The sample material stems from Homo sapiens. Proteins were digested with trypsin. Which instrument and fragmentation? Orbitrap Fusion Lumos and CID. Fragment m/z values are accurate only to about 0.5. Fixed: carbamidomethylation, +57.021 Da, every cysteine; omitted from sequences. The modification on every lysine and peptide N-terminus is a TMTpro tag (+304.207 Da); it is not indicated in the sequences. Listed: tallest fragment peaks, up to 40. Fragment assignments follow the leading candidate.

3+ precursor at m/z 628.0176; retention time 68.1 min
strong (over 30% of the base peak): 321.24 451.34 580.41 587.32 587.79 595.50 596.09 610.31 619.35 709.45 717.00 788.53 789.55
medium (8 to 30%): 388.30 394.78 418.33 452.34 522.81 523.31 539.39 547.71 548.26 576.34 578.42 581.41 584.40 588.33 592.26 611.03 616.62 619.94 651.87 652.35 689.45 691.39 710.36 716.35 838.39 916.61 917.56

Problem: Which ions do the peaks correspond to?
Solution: y1 +K (451.34), y2 +E (580.41), y3 +E (709.45), y4 +E (838.39), y6^2+ +QQ (547.71), b3 +EAA (576.34), b5 +LV (788.53), b5^2+ (394.78), b6 +Q (916.61), b7^2+ +Q (522.81), b8^2+ +E (587.79), b9^2+ +E (651.87), y3-H2O (691.39), b8-H2O^2+ (578.42), b4 or y9^2+ (689.45), y1 13C (452.34), y2 13C (581.41), b5 13C (789.55)

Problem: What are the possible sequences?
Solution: EAALVQQEEEK
Confidence: almost certain, 99%

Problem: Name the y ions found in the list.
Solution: y1, y2, y3, y4 and y6.